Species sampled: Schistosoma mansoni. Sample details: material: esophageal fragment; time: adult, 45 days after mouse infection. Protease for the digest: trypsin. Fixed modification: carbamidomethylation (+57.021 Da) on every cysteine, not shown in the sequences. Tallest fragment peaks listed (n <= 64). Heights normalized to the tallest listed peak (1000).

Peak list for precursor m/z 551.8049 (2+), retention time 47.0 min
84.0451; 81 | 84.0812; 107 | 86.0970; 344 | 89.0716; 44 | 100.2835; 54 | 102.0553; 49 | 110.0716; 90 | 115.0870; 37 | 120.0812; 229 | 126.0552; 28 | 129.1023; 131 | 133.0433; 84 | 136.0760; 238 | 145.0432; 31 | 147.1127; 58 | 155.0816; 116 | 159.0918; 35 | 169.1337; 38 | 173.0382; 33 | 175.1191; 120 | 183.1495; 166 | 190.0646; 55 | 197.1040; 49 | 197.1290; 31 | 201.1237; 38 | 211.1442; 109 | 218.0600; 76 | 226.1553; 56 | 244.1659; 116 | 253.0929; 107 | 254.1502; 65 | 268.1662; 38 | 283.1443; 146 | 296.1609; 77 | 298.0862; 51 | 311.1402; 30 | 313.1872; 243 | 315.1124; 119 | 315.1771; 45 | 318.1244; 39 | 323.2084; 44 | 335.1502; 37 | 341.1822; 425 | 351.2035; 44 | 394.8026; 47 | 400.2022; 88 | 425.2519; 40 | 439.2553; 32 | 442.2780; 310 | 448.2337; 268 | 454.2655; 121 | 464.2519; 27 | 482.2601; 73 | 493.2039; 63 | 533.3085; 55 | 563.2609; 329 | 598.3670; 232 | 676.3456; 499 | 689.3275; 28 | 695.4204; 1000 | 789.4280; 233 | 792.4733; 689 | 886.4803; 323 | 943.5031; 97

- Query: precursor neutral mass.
  1101.595 Da [(m/z − 1.00728) × 2].

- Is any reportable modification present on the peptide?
  Negative.

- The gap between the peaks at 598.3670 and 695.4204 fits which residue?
  Between the peaks lies a gap of 97.0534, matching proline (P), for which the residue mass is 97.0528.

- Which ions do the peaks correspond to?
  y1 (175.12); y4 (442.28); y6 (598.37); y7 (695.42); y8 (792.47); b2 (311.14); y4-17 (425.25); a2 (283.14); internal PGV (254.15); internal VPA (268.17); internal PPGV (351.20); imm(F) (120.08); imm(Y) (136.08)

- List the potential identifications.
  FYPPGVPAVR (prob. 99%)
Likely interfering peptide: CGPLIDLCR (2+, m/z 552.27): b2 (218.06); b3 (315.11); y2 (335.15); y3 (448.23); y4 (563.26); y5 (676.35); y6 (789.43); y7 (886.48); y8 (943.50)